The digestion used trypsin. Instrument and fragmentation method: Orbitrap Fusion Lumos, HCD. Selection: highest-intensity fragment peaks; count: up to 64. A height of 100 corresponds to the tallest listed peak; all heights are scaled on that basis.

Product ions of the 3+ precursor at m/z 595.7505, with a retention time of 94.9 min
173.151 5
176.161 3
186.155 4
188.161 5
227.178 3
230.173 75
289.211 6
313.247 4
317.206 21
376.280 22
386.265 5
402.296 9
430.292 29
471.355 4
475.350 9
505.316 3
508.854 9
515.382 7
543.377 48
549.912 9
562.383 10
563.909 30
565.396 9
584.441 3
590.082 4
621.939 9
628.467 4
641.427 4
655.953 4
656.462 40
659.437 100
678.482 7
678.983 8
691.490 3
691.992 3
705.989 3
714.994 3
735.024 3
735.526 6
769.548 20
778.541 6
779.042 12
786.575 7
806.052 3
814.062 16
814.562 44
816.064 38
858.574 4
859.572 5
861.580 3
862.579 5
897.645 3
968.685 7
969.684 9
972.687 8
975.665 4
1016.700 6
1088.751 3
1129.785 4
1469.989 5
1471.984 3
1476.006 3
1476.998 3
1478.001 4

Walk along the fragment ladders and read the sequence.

Precursor neutral mass is 1784.230 Da (m/z 595.7505, charge state 3+).

y series | from C-terminus | start H2O + H+ (19.018):
y1 376.280: +357.262 = K(+229.16)
y2 475.350: +99.070 = V
y3 562.383: +87.033 = S
y4 659.437: +97.054 = P
y5 1016.700: +357.263 = K(+229.16)
y6 1129.785: +113.085 = L/I
From the last y ion up to MH+: 655.45 = residues not identified by this step

From a start of one proton (1.007), the b ions read from the N-terminal end:
b1 317.206: +316.199 = S with the terminal +229.16
b2 430.292: +113.086 = L/I
b3 543.377: +113.085 = L/I
b4 656.462: +113.085 = L/I
b5 769.548: +113.086 = L/I

The assignment is [TMT6plex]-SLLILK[TMT6plex]PSVK[TMT6plex], and calculation gives its mass as 1784.211 Da. These steps cannot tell L from I.

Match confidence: high
Assignments:
- 227.178: internal LL
- 230.173: whole tag
- 289.211: a1
- 317.206: b1
- 376.280: y1
- 402.296: a2
- 430.292: b2
- 471.355: internal LK[TMT6plex]
- 475.350: y2
- 508.854: y5++
- 515.382: a3
- 543.377: b3
- 562.383: y3
- 563.909: b6++
- 565.396: y6++
- 584.441: internal ILK[TMT6plex]
- 590.082: parent-NH3+++
- 621.939: y7++
- 628.467: a4
- 641.427: y4-H2O
- 655.953: b8++
- 656.462: b4
- 659.437: y4
- 678.482: y8++
- 678.983: y8++ 13C
- 735.024: y9++
- 735.526: y9++ 13C
- 769.548: b5
- 1016.700: y5
- 1129.785: y6